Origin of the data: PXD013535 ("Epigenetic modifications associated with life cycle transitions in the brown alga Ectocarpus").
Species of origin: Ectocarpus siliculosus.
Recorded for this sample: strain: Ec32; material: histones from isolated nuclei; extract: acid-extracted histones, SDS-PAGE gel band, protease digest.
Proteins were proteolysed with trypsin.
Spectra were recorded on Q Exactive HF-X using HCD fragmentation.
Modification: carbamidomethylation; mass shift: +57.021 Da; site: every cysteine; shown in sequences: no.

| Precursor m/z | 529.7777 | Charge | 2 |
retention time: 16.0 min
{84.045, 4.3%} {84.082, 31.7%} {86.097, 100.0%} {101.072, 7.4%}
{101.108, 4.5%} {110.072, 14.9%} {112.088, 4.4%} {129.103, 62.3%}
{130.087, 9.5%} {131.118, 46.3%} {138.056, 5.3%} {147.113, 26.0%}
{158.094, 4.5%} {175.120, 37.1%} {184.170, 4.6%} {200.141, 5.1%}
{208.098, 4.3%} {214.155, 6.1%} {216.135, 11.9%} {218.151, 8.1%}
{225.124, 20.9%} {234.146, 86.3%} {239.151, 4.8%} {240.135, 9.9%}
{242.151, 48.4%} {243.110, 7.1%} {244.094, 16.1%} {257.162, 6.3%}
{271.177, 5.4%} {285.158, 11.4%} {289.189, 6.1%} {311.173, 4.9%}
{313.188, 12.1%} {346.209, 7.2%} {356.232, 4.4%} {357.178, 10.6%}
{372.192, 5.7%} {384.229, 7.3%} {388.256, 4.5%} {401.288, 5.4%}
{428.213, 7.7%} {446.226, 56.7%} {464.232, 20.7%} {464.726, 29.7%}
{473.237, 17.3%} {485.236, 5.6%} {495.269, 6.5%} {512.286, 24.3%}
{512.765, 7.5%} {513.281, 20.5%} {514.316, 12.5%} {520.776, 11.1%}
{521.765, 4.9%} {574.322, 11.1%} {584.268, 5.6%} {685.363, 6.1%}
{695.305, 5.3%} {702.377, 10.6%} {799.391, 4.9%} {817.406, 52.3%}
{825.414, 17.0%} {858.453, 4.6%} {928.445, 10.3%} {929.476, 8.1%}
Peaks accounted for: imm Q-NH3 = 84.045, imm K-NH3 = 84.082, imm L/I = 86.097, imm Q = 101.072, imm K = 101.108, y1-H2O = 129.103, y1-NH3 = 130.087, y1 = 147.113, a2 = 214.155, y2-H2O = 216.135, b2-NH3 = 225.124, y2 = 234.146, b2 = 242.151, internal QD = 244.094, internal QK = 257.162, b3 = 357.178, internal DQK = 372.192, y4-H2O = 428.213, y4 = 446.226, y8-H2O^2+ = 464.232, y8-NH3^2+ = 464.726, y8^2+ = 473.237, b4 = 485.236, p-H2O^2+ = 520.776, y5 = 574.322, y6 = 702.377, y7-H2O = 799.391, y7 = 817.406, b7 = 825.414, y8-NH3 = 928.445
Shortlist:
1. LQDQKPDSK, 0.99
Mods: none
Chemical formula: C44H75N13O17
Calculated mass: 1057.5404 Da
Share of listed intensity explained: 68%
Cleavages seen: 7 of 8
Protein: Oxoglutarate/malate translocator (Esi_0206_0009, D8LI74)
Residues: 237-245
Species: Ectocarpus siliculosus
Neutral mass: 1057.541 Da
Order taken from the database: P6-D7